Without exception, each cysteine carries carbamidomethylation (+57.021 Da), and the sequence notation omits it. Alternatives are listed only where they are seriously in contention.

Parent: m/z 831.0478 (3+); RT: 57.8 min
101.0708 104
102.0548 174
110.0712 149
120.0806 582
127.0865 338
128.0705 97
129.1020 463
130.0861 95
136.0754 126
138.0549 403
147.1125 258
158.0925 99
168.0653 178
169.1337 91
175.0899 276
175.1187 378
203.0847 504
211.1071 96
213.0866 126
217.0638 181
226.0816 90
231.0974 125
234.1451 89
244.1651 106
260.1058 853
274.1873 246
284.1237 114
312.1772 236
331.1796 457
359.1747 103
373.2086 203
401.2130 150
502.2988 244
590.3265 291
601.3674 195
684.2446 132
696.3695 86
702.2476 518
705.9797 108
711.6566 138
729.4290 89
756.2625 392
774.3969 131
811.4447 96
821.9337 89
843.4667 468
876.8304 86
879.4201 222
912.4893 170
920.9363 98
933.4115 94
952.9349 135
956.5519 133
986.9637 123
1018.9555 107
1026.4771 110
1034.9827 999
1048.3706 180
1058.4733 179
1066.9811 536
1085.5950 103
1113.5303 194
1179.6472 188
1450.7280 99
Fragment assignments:
imm Q: 101.07
imm E: 102.05
imm Y: 136.08
y1-NH3: 158.09
a2: 175.09
y1: 175.12
b2: 203.08
b3: 260.11
y2: 274.19
a4: 331.18
b4: 359.17
y4: 502.30
y5: 601.37
y6: 729.43
y7: 843.47
y15^2: 879.42
y16-CH4SO^2: 920.94
y16^2: 952.93
y8: 956.55
y18-CH4SO^2: 1034.98
y18-NH3^2: 1058.47
y18^2: 1066.98
y9: 1085.60
y12: 1450.73
Ranking:
  AMGVPMM(+15.99)GLDYSDEINQVVEVR with a sodium ion in place of a proton (+21.982 Da); the site is not settled (confidence 80%)
  AMGVPM(+15.99)MGLDYSDEINQVVEVR + a sodium ion in place of a proton (+21.982 Da) (site open) (confidence 10%)
Localization is not certain.
Precursor neutral mass: 2490.122 Da

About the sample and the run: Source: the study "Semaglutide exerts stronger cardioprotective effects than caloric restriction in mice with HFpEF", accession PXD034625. The material is from Mus musculus. The sample: material: blood plasma. The proteins underwent trypsin digestion. Fragment ions were generated by HCD.